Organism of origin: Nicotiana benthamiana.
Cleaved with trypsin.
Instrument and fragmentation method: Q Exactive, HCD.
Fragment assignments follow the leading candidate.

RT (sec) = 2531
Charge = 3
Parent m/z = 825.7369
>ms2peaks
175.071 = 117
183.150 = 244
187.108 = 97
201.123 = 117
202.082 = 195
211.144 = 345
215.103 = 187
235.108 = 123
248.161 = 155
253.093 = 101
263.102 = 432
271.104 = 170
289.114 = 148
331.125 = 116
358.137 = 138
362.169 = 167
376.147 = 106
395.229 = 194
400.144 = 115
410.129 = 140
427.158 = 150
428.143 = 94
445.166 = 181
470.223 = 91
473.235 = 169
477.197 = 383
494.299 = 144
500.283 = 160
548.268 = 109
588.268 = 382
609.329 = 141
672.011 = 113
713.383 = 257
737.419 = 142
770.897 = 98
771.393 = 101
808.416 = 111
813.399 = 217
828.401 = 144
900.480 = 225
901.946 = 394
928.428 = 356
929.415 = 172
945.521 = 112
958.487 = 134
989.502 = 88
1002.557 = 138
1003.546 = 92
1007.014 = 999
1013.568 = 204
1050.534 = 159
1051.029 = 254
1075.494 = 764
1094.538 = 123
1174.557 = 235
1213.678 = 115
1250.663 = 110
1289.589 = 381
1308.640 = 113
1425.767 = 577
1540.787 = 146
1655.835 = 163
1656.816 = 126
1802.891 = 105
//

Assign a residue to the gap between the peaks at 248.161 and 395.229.
The difference is 147.068, which corresponds to phenylalanine (F), residue mass 147.068.

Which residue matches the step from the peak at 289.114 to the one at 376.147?
Gap of 87.033 observed, consistent with residue mass 87.032 for serine (S).

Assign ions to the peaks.
b2 175.071; internal-PL-CO 183.150; internal-DV-CO 187.108; internal-SL 201.123; internal-SN 202.082; internal-PL 211.144; internal-DV 215.103; internal-FD-CO 235.108; y2 248.161; internal-FD 263.102; b3-H2O 271.104; b3 289.114; b4-H2O 358.137; internal-DVF 362.169; b4 376.147; y3 395.229; b5-H2O 445.166; y4 494.299; internal-PLFDD 588.268; y5 609.329; y12++ 713.383; y6 737.419; y13++ 770.897; y13++ iso1 771.393; y14++ 828.401; y7 900.480; y15++ 901.946; y16++ 958.487; y17++ 1007.014; y8 1013.568; y18++ 1050.534; y18++ iso1 1051.029; y10 1213.678; y12 1425.767; y13 1540.787; y14 1655.835; y15 1802.891

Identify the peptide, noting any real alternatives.
SSNSSPLFDDPDSLLYKDVFTK [99%]